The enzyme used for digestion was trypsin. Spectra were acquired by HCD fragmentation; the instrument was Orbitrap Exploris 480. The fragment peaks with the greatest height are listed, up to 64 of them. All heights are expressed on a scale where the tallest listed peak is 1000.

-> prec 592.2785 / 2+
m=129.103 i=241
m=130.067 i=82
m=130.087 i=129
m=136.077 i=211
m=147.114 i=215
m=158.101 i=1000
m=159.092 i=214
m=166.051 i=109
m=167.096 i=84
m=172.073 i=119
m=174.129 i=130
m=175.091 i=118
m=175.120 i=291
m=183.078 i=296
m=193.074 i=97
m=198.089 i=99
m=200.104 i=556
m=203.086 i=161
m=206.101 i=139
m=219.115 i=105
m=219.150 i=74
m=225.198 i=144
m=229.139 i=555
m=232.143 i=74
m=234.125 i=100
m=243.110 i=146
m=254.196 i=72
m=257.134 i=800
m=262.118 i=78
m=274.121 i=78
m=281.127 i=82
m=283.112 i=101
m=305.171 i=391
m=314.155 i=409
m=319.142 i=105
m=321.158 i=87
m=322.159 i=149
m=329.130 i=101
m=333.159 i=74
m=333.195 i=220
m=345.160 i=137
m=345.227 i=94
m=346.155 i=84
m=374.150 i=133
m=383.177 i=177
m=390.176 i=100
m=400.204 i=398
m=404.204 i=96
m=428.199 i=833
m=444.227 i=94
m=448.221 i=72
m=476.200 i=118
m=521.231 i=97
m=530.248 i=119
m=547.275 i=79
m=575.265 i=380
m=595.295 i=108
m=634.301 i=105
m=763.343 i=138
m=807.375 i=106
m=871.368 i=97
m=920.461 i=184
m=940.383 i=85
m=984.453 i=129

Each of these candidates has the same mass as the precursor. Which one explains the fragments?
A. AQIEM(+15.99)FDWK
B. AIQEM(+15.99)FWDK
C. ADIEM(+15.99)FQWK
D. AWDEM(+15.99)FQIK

A fits best.

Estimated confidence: 99%
Peak assignments:
y1 147.114
y2 333.195
y3 448.221
y4 595.295
y6 871.368
y7 984.453
b2 200.104
y1-H2O 129.103
y1-NH3 130.087
y6-CH4SO 807.375
y7-CH4SO 920.461
b2-NH3 183.078
immonium W 159.092